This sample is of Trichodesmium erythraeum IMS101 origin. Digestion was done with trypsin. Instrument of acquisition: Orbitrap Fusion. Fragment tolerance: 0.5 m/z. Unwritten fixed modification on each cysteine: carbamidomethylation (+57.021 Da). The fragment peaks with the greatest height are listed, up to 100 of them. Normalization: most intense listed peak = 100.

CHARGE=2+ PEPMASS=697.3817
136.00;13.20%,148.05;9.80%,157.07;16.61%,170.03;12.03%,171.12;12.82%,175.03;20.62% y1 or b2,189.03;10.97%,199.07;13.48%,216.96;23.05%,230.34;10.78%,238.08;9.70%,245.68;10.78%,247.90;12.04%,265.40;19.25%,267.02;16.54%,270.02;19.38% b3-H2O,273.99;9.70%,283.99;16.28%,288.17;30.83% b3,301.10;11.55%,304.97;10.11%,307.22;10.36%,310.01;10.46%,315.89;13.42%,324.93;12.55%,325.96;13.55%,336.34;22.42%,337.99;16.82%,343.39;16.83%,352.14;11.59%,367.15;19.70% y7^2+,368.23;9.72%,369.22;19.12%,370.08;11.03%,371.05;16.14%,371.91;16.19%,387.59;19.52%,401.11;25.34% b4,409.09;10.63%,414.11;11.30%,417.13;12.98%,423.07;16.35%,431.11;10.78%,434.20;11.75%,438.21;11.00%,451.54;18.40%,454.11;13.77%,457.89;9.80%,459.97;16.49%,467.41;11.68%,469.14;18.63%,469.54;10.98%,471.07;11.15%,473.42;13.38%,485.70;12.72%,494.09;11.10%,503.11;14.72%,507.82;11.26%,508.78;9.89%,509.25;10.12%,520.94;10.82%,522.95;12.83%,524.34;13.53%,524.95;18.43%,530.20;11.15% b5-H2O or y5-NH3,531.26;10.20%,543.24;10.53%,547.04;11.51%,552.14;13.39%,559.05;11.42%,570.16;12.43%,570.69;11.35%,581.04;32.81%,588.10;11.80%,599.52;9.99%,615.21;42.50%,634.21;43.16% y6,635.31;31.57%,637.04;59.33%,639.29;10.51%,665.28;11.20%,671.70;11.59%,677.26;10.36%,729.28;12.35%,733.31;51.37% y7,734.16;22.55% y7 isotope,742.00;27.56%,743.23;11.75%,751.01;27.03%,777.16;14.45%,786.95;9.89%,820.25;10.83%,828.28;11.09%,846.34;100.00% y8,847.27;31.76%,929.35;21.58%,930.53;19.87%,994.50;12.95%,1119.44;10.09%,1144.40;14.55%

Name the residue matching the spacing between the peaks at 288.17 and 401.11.
A difference of 112.94 is observed; it matches leucine or isoleucine (L/I), residue mass 113.08.

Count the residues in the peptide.
Residue count: 13.

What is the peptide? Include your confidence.
SSLLM[Oxidation]LVSAMIGR (very strong)

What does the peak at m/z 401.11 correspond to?
The signal at m/z 401.11 corresponds to b4, namely the first 4 residues (SSLL), charge 1+.

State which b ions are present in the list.
b3 and b4.